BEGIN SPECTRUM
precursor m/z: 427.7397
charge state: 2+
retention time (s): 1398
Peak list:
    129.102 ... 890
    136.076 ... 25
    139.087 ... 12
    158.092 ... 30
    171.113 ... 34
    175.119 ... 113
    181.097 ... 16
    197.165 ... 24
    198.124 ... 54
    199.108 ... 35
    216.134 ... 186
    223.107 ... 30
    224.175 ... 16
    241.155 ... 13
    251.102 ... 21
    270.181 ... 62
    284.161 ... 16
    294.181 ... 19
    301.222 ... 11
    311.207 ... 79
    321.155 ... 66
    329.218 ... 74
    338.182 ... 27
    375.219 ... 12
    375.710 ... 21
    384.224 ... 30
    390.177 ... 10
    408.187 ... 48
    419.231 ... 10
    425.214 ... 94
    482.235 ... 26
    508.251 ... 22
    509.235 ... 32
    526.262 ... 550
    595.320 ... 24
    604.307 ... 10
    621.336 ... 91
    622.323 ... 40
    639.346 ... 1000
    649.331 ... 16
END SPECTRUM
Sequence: SKLTSYR
Match confidence: 0.99
Runners-up: none
Modifications: none; Elemental formula: C37H63N11O12; Backbone bonds with an ion: 6 of 6; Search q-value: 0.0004; Species: Homo sapiens; Neutral mass: 853.465 Da; Order not fixed by the main ion series: none
Peaks accounted for: immonium Y 136.08 | y1-NH3 158.09 | y1 175.12 | b2-H2O 198.12 | b2-NH3 199.11 | b2 216.13 | int(SY-CO) 223.11 | int(SY) 251.10 | a3 301.22 | b3-H2O 311.21 | y2-NH3 321.16 | b3 329.22 | y2 338.18 | y6-H2O++ 375.22 | y6-NH3++ 375.71 | y6++ 384.22 | y3-NH3 408.19 | precursor-NH3++ 419.23 | y3 425.21 | y4-H2O 508.25 | y4-NH3 509.24 | y4 526.26 | y5-H2O 621.34 | y5-NH3 622.32 | y5 639.35

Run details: The digesting enzyme was trypsin. The instrument in this experiment was Orbitrap Fusion.